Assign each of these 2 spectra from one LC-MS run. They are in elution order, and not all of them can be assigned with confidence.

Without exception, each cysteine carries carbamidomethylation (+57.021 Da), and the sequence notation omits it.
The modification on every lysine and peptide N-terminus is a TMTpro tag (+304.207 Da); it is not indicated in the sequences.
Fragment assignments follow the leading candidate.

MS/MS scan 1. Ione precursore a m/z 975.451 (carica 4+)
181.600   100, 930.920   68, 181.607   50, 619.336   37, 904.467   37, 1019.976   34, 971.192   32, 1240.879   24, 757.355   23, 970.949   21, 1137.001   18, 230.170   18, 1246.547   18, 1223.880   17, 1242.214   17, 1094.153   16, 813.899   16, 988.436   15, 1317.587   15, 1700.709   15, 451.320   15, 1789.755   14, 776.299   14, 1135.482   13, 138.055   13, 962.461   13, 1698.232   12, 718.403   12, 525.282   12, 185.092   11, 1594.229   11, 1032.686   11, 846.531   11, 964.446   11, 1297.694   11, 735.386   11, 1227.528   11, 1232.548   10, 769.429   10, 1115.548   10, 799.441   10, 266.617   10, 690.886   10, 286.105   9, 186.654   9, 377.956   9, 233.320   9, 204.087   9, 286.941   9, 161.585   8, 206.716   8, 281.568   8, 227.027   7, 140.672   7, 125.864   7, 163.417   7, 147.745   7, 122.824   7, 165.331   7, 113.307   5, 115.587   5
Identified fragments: nothing assigned
What it could be: unassigned

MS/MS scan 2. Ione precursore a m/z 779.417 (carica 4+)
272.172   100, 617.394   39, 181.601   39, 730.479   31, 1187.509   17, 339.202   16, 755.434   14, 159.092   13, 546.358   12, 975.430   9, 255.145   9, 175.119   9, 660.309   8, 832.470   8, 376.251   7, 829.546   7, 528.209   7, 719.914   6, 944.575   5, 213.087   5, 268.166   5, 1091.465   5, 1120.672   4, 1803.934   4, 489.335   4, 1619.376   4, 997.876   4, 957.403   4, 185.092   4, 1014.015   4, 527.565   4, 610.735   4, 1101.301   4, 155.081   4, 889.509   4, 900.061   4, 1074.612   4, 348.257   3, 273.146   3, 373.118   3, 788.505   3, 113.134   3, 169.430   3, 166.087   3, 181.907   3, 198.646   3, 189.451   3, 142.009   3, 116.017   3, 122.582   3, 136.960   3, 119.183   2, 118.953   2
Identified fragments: nothing assigned
What it could be: no confident match

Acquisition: Sample species: Mus musculus. Reduction, alkylation, SP3 cleanup, trypsin/Lys-C digestion, TMTpro-16plex labelling, pooling, basic pH reverse-phase fractionation (24 fractions, 12 analysed), stage-tip desalting, LC-MS/MS on Orbitrap Eclipse. Digestion: trypsin. Instrument = Orbitrap Eclipse; fragmentation = HCD.